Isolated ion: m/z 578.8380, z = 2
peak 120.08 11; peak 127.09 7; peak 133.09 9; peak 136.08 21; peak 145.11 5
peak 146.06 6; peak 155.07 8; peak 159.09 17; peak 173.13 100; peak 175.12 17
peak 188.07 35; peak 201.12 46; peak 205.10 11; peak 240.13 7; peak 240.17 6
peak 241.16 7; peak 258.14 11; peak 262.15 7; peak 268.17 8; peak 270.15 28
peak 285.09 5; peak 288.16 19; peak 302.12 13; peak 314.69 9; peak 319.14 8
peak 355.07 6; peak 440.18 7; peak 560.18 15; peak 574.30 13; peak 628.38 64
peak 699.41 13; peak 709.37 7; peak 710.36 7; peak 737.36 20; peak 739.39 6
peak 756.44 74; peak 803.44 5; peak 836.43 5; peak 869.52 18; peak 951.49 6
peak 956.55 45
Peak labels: 175.12 [y1 +R]; 262.15 [y2 +S]; 628.38 [y6]; 314.69 [y6++]; 699.41 [y7 +A]; 756.44 [y8 +G]; 869.52 [y9 +L]; 956.55 [y10 +S]; 201.12 [b2 +SL]; 288.16 [b3 +S]; 270.15 [b3-H2O]; 173.13 [a2]; 240.13 [internal-SLG-H2O]; 258.14 [internal-SLG]; 268.17 [internal-APV]
Top hit: SLSLGAPVAVSR
Assignment confidence: 99%
Chemical formula: C50H89N15O16
Monoisotopic mass: 1155.6612 Da
Precursor mass error: +0.2 ppm
Backbone bonds with an ion: 7 of 11
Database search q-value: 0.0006
Residues the ladder does not order: S1-L2, P7-V10

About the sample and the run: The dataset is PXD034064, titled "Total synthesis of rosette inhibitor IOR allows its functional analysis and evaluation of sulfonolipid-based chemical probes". Protein digestion was performed with trypsin.